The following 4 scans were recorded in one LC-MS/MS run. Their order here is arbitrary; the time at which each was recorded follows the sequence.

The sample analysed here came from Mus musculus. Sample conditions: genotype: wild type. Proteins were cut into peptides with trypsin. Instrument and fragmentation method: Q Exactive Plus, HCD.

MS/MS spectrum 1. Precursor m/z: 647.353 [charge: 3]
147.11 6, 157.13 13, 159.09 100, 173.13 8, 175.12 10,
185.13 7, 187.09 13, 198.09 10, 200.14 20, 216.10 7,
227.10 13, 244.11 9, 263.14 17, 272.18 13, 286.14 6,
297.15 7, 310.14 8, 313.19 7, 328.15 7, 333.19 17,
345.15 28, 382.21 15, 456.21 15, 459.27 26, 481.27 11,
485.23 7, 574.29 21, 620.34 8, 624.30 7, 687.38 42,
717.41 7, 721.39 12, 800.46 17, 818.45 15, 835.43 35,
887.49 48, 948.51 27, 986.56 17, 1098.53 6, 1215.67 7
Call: ALQSVPETQVSILDNGLR
Certainty: 99%
Could also be: nothing close
Peak identities:
y8: 887.49
y6: 687.38
y4: 459.27
y5: 574.29
y7: 800.46
y9: 986.56
b4-18: 382.21
internal PETQ: 456.21
a2: 157.13
y13^2+: 721.39
b5-18: 481.27
y1: 175.12
internal PET-18: 310.14
b2: 185.13
internal PET: 328.15
b3: 313.19
y11: 1215.67
RT (min): 118.2

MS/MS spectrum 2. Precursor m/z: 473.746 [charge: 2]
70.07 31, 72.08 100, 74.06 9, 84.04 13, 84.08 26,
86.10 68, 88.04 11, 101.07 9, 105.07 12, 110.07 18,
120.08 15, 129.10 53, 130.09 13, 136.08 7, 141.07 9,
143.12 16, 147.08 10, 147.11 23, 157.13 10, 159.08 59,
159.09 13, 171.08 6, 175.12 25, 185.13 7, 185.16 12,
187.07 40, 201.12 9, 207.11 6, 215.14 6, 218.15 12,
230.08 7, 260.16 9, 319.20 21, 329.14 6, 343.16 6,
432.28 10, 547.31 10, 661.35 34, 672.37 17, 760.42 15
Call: DAVNN(deam)ITAK
Certainty: 95%
Could also be: nothing close
Peak identities:
imm V: 72.08
imm L/I: 86.10
a2: 159.08
y1-18: 129.10
b2: 187.07
y6: 661.35
imm K-17: 84.08
y1: 147.11
y3: 319.20
y7: 760.42
y1-17: 130.09
y2: 218.15
a1: 88.04
y4: 432.28
y5: 547.31
y2-17: 201.12
imm T: 74.06
internal NN(deam): 230.08
internal VNN(deam): 329.14
internal IT: 215.14
internal NN(deam)I: 343.16
RT (min): 42.2

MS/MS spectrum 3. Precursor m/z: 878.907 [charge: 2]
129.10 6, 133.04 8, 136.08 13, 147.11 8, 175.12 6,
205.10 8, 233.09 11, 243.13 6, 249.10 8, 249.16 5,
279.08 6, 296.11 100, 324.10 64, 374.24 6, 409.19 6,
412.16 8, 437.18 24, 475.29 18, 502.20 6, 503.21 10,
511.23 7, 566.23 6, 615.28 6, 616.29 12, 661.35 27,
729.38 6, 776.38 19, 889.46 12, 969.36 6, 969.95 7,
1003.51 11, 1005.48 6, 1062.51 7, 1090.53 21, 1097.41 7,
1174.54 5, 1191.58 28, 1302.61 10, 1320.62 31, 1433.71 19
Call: C(cam)YIETSNLDGETNLK
Certainty: 99%
Could also be: nothing close
Peak identities:
a2: 296.11
b2: 324.10
y12: 1320.62
y11: 1191.58
y6: 661.35
b3: 437.18
y10: 1090.53
y13: 1433.71
y7: 776.38
y4: 475.29
imm Y: 136.08
y8: 889.46
y9: 1003.51
y12-18: 1302.61
y1: 147.11
a1: 133.04
a3: 409.19
y3: 374.24
internal IE: 243.13
b4: 566.23
y1-18: 129.10
RT (min): 81.9

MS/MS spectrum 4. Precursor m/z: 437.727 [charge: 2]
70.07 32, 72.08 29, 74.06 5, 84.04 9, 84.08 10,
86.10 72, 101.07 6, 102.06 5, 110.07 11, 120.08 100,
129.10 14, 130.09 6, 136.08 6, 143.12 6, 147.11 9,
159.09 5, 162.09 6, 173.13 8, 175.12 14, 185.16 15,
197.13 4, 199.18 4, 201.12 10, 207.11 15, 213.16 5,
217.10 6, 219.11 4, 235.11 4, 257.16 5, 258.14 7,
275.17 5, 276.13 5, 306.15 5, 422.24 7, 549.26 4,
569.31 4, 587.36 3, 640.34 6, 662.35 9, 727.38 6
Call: FSAFFQK
Certainty: 99%
Could also be: nothing close
Peak identities:
imm F: 120.08
a2: 207.11
y1-18: 129.10
imm K-17: 84.08
y1: 147.11
imm Q-17: 84.04
y3: 422.24
y2-17: 258.14
y6: 727.38
imm Q: 101.07
y1-17: 130.09
y5: 640.34
b2-18: 217.10
b3: 306.15
y2: 275.17
y2-18: 257.16
b2: 235.11
y4: 569.31
RT (min): 82.6